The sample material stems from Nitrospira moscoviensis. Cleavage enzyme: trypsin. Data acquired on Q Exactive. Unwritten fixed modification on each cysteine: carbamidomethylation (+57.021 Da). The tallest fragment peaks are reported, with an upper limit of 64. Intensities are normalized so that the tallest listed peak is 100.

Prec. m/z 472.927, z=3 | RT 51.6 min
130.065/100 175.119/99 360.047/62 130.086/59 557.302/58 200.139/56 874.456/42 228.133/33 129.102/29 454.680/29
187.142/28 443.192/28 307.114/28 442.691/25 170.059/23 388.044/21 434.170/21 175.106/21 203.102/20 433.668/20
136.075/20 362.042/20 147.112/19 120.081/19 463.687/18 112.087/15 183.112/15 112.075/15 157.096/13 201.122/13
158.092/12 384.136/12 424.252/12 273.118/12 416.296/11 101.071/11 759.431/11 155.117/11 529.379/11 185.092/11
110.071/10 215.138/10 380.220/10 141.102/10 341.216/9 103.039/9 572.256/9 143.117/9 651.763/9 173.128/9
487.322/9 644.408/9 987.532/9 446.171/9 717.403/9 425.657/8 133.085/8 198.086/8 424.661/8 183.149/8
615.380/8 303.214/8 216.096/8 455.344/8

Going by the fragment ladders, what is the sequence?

The precursor's neutral mass is 1415.759 Da, given m/z 472.927 and charge 3+.

y ions, from the C-terminus, starting at water plus a proton (19.018):
y1 175.119: +156.101 = R
y2 303.214: +128.095 = K
y3 416.296: +113.082 = L/I
y4 529.379: +113.083 = L/I
y5 644.408: +115.029 = D
y6 759.431: +115.023 = D
y7 874.456: +115.025 = D
y8 987.532: +113.076 = L/I
Mass difference, last y ion to MH+: 429.23 = an open gap

Sequence with mass gaps: [429.23]LDDDLLKR. L stands for leucine or isoleucine, which have the same mass.

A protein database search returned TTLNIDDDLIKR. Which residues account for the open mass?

429.23 Da is TTLN, whose residues add up to 429.222.
Its calculated mass is 1415.762 Da, and the precursor gives 1415.759.

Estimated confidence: high, 99%
Peak identities:
175.119 y1
200.139 y3-NH3++
874.456 y7
175.106 a2
203.102 b2
112.087 immonium R-NH3
158.092 y1-NH3
416.296 y3
759.431 y6
529.379 y4
185.092 b2-H2O
380.220 y6++
341.216 internal LNI
644.408 y5
987.532 y8
303.214 y2